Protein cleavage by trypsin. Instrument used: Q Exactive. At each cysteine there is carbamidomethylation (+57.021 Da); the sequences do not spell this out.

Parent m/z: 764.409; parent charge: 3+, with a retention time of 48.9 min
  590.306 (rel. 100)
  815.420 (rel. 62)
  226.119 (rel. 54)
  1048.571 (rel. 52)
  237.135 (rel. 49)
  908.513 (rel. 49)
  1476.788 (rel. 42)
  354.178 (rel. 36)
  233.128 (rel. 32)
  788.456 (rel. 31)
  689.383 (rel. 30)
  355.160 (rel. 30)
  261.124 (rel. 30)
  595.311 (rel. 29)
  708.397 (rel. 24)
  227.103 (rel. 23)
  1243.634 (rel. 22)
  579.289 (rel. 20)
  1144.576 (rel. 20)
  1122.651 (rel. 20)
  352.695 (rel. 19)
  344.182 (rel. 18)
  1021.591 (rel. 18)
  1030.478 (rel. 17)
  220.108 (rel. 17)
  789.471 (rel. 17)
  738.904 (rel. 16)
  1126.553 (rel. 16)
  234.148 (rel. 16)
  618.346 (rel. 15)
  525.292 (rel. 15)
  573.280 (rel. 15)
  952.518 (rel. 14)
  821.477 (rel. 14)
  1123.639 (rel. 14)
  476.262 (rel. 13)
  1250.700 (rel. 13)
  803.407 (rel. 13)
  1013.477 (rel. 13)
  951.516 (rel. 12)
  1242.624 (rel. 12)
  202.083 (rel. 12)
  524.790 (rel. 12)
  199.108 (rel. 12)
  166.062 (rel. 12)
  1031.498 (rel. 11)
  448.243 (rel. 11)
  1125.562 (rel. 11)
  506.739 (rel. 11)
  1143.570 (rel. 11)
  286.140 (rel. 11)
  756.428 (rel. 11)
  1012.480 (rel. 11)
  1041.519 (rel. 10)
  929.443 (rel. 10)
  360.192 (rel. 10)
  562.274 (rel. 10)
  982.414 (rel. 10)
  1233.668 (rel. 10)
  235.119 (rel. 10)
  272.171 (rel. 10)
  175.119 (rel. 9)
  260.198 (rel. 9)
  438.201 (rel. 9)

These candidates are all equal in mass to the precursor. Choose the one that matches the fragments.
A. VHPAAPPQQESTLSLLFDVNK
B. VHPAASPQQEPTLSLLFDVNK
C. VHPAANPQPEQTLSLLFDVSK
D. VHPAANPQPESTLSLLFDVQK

Final answer: C, VHPAANPQPEQTLSLLFDVSK. Matched fragment ions of the b and y series: 2 for A, 2 for B, 17 for C and 9 for D.

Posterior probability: 0.99
Fragment annotation:
199.108: PE-CO internal
226.119: PQ internal
227.103: PE internal
234.148: y2
235.119: HP internal
237.135: b2
344.182: b7^2
354.178: PAAN internal
355.160: QPE internal
448.243: y4
476.262: b5
573.280: b6-NH3
579.289: PAANPQ internal
590.306: b6
595.311: y5
708.397: y6
738.904: y13^2
815.420: b8
821.477: y7
908.513: y8
1021.591: y9
1041.519: b10
1122.651: y10
1233.668: y11-NH3
1250.700: y11
1476.788: y13